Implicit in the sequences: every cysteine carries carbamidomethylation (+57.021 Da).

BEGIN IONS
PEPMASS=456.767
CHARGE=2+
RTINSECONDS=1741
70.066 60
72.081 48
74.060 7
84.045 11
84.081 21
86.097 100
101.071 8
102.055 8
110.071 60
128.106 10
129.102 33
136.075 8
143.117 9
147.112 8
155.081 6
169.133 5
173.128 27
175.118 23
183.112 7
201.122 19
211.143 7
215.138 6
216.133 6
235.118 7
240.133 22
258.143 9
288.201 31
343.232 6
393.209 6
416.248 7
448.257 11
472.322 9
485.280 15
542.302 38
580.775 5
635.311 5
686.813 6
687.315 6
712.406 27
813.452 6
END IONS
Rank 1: VTGIGPAAAR [99%]
Formula: C39H69N13O12
Calculated monoisotopic mass: 911.5189 Da
Intensity explained: 58%
Bonds covered: 6 of 9
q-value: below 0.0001
Protein's organism: Sparus aurata
Observed mass: 911.519 Da
Fragment matches: [(86.097, "Imm-L/I"), (70.066, "Imm-P"), (72.081, "Imm-V"), (542.302, "y6"), (712.406, "y8"), (173.128, "a2"), (175.118, "y1"), (240.133, "b3-H2O"), (201.122, "b2"), (485.280, "y5"), (258.143, "b3"), (74.060, "Imm-T"), (183.112, "b2-H2O"), (155.081, "int. GP"), (813.452, "y9")]

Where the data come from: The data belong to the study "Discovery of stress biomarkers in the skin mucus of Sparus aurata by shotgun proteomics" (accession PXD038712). Sample: Sparus aurata. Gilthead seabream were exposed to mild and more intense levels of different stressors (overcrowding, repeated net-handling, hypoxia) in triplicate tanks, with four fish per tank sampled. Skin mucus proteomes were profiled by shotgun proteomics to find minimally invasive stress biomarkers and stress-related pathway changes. Sample conditions: material: skin mucus; treatment: repeated net-handling. The protease here was trypsin. The instrument was Q Exactive.